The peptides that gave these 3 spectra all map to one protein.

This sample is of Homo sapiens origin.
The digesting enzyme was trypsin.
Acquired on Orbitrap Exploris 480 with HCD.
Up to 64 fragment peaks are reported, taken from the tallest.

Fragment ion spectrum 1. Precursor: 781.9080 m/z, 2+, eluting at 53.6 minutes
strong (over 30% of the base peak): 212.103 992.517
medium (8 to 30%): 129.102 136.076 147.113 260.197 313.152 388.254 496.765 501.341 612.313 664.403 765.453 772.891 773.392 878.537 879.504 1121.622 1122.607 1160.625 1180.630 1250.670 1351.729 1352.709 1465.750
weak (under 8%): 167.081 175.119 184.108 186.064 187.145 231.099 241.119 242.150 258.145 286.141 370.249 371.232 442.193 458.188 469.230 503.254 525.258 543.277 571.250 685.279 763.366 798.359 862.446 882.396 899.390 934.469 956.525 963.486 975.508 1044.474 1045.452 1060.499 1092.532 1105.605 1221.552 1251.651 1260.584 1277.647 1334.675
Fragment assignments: 147.11 = y1 +K; 260.20 = y2 +L; 388.25 = y3 +Q; 501.34 = y4 +L; 664.40 = y5 +Y; 765.45 = y6 +T; 878.54 = y7 +L; 1121.62 = y9 +EN; 1250.67 = y10 +E; 1465.75 = y12 +NT; 212.10 = b2 +PN; 313.15 = b3 +T; 442.19 = b4 +E; 685.28 = b6 +EN; 798.36 = b7 +L; 129.10 = y1-H2O; 371.23 = y3-NH3; 1334.68 = y11-NH3; 1044.47 = b9-H2O; 1045.45 = b9-NH3; 184.11 = a2; 773.39 = precursor-NH3^2; 231.10 = int TE; 242.15 = int LQ; 136.08 = imm(Y)
Ranked matches:
1. PNTEENLTYLQLK (confidence 0.99)

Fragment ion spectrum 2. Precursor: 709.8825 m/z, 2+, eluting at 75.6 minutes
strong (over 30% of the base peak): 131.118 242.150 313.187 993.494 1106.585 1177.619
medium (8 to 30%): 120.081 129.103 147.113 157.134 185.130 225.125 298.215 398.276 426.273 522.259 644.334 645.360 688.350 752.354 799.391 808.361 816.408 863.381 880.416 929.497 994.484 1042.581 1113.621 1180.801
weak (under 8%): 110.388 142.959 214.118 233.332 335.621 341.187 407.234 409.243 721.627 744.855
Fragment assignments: 147.11 = y1 +K; 407.23 = y3 +M[Oxidation]L; 522.26 = y4 +D; 752.35 = y6 +TE; 880.42 = y7 +Q; 993.49 = y8 +L; 1106.59 = y9 +I; 1177.62 = y10 +A; 242.15 = b2 +LQ; 313.19 = b3 +A; 426.27 = b4 +I; 129.10 = y1-H2O; 688.35 = y6-CH4SO; 816.41 = y7-CH4SO; 863.38 = y7-NH3; 929.50 = y8-CH4SO; 1042.58 = y9-CH4SO; 1113.62 = y10-CH4SO; 644.33 = y11-H2O^2; 225.13 = b2-NH3; 409.24 = b4-NH3; 398.28 = a4; 157.13 = int AI-CO; 185.13 = int AI; 298.22 = int AIL
Ranked matches:
1. LQAILQTEDM[Oxidation]LK (confidence 0.99)

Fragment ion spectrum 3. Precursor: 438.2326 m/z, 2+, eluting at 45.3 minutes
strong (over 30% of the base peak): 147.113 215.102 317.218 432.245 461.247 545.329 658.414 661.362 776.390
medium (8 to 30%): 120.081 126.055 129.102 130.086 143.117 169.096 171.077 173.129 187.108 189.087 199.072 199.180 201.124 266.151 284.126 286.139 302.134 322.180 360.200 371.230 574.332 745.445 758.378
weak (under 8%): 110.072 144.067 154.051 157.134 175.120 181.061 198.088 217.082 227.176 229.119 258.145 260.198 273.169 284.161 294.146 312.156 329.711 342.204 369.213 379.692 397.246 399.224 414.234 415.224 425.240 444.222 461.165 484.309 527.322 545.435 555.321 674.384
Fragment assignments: 175.12 = y1 +R; 360.20 = y3 +GQ; 461.25 = y4 +T; 574.33 = y5 +I; 661.36 = y6 +S; 776.39 = y7 +D; 215.10 = b2 +VD; 302.13 = b3 +S; 415.22 = b4 +I; 444.22 = y4-NH3; 322.18 = y6-H2O^2; 758.38 = y7-H2O; 379.69 = y7-H2O^2; 284.13 = b3-H2O; 187.11 = a2
Ranked matches:
1. VDSITGQR (confidence 0.99)

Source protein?
Desmoplakin (DSP, P15924).